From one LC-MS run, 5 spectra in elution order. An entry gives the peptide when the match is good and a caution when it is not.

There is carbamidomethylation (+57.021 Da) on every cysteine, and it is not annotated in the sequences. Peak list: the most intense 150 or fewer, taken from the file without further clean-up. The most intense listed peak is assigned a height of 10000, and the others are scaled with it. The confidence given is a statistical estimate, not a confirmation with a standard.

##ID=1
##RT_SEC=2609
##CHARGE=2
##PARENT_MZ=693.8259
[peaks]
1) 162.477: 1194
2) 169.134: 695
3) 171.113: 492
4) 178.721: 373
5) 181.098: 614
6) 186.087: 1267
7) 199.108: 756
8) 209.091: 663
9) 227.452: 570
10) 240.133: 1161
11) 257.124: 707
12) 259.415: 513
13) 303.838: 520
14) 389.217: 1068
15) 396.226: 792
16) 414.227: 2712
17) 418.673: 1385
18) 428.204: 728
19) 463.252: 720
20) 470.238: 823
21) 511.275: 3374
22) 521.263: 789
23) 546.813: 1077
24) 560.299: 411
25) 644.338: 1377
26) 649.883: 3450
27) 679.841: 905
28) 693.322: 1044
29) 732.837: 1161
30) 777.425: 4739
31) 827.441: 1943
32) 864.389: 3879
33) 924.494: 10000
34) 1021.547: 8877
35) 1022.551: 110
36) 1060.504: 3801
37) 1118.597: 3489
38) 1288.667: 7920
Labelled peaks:
* 171.113 = int TP-CO
* 181.098 = int TP-H2O
* 199.108 = int TP
* 389.217 = int PPPP
* 414.227 = y7^2
* 511.275 = y9^2
* 827.441 = y7
* 924.494 = y8
* 1021.547 = y9
* 1022.551 = y9 M+1
* 1118.597 = y10
Rank 1: S[Phospho]TPPPPPPPTYR (uncertain); else ST[Phospho]PPPPPPPTYR (outside chance)
The peaks do not settle the modification site.

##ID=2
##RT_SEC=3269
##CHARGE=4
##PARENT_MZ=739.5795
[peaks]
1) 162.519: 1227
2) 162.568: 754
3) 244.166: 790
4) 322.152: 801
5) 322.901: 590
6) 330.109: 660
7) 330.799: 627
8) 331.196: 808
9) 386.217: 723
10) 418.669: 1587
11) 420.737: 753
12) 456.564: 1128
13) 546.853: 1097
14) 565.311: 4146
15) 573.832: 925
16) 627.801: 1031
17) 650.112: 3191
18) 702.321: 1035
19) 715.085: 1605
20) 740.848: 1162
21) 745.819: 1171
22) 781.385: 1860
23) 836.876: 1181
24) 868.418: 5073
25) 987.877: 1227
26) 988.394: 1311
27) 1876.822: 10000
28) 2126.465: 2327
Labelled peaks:
* 244.166 = y2
* 322.152 = int PHS
* 331.196 = y3
* 456.564 = y13^3
* 565.311 = y5
* 627.801 = y12^2
* 702.321 = b13-H3PO4^2
* 715.085 = precursor-H3PO4^4
* 745.819 = b14-H3PO4^2
* 781.385 = y7
* 868.418 = y8
* 1876.822 = b18-H3PO4
Rank 1: S[Phospho]SSRDSNRESISDSLSGELSTDPHSPK (outside chance); else SSSRDSNRES[Phospho]ISDSLSGELSTDPHSPK (outside chance); else SS[Phospho]SRDSNRESISDSLSGELSTDPHSPK (outside chance); else SSSRDS[Phospho]NRESISDSLSGELSTDPHSPK (outside chance)
The peaks do not settle the modification site.

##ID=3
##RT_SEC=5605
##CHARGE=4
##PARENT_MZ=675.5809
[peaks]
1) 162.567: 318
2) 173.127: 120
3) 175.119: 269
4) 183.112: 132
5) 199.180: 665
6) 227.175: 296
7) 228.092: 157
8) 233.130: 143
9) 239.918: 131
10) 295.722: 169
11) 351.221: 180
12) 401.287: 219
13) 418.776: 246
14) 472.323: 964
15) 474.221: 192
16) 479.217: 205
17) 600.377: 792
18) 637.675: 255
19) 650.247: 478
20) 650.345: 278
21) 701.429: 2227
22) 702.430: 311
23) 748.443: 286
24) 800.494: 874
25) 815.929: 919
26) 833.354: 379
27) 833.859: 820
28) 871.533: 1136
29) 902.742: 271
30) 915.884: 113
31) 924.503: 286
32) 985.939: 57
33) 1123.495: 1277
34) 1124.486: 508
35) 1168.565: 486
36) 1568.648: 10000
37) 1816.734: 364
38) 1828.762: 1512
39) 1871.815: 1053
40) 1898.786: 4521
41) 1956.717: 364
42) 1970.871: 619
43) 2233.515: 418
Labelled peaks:
* 175.119 = y1
* 199.180 = int LI-CO
* 227.175 = int LI
* 351.221 = y6^2
* 401.287 = y3
* 472.323 = y4
* 600.377 = y5
* 701.429 = y6
* 702.430 = y6 M+1
* 800.494 = y7
* 833.354 = b14^2
* 871.533 = y8
* 1568.648 = b13
* 1828.762 = b15
Rank 1: GYFEDRRPSANCDPYAVTQALIR (probable)
Bond coverage: 9 of 22
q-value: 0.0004

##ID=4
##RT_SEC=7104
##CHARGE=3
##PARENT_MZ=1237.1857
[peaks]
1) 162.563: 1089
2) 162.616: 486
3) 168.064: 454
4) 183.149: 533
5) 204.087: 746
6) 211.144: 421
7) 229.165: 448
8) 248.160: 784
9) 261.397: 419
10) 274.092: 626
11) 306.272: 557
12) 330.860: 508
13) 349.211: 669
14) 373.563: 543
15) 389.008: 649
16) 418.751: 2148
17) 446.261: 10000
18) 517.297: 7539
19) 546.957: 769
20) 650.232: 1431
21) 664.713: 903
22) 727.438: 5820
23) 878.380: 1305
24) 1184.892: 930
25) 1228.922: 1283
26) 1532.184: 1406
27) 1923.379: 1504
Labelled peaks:
* 183.149 = int PI-CO
* 211.144 = int PI
* 248.160 = y2
* 349.211 = y3
* 446.261 = y4
* 517.297 = y5
* 727.438 = y7
* 878.380 = b8
Rank 1: YMAENPTAGLTQEEDEEEVDYDS[Phospho]DGNPIAPTTK (uncertain); else YMAENPTAGLT[Phospho]QEEDEEEVDYDSDGNPIAPTTK (outside chance); else YMAENPTAGLTQEEDEEEVDY[Phospho]DSDGNPIAPTTK (outside chance)
The peaks do not settle the modification site.

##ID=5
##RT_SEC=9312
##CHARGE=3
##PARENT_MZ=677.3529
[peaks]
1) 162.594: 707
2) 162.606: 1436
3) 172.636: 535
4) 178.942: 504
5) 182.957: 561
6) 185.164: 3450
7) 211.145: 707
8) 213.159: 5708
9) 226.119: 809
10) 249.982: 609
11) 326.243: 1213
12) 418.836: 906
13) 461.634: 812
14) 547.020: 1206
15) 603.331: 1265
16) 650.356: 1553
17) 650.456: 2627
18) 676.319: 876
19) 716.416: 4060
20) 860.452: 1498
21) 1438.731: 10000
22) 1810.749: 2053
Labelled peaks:
* 185.164 = a2
* 211.145 = int LP
* 213.159 = b2
* 226.119 = int PQ
* 326.243 = b3
* 603.331 = y5
* 716.416 = y6
* 860.452 = y16-H3PO4^2
* 1438.731 = y13-H3PO4
Rank 1: LVLPAPQIS[Phospho]DAELEEVVK (probable)
Bond coverage: 4 of 17
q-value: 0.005

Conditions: The material is from Carassius carassius. Brain tissue lysed, acetone-precipitated, reduced, alkylated and trypsin-digested; phosphopeptides enriched on TiO2; nano-LC C18 50 cm, 180 min gradient; Q Exactive data-dependent top-10 HCD, label-free quantitation. Sample conditions: material: brain; extract: phosphopeptides (TiO2 enrichment). The enzyme used for digestion was trypsin. Tandem mass spectra were obtained on Q Exactive.